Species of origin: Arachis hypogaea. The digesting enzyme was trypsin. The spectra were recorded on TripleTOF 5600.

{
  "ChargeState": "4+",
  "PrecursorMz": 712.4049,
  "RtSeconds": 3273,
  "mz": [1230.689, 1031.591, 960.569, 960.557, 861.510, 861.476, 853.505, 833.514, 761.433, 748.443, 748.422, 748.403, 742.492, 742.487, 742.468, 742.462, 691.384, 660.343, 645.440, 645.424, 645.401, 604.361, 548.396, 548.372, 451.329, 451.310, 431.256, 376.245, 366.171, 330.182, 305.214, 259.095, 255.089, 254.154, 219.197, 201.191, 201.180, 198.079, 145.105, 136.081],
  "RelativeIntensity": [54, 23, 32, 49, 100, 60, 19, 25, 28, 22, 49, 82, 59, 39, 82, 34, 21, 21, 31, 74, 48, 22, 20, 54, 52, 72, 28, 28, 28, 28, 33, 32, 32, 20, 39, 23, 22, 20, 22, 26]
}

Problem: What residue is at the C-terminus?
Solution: Lysine (K)

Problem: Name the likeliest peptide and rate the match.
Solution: [iTRAQ8plex]-ALDSGIVAQAALDVFTVEPPPK[iTRAQ8plex], 99%

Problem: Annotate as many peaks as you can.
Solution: {"cleaved tag": 305.214, "b1": 376.245, "y1": 451.310, "y2": 548.372, "b3": 604.361, "y3": 645.424, "b4": 691.384, "y4": 742.468, "b5": 748.422, "y5-H2O": 853.505, "b6": 861.510, "b7": 960.569, "b8": 1031.591, "b10": 1230.689}

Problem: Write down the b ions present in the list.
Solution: b1, b3, b4, b5, b6, b7, b8 and b10.

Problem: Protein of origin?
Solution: D-3-phosphoglycerate dehydrogenase (Ahy_A09g042173, A0A445BF10), residues 299 to 320.

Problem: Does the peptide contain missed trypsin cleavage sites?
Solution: No, none.

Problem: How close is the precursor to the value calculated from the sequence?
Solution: The expected m/z is 712.4085, making the error -5.1 ppm.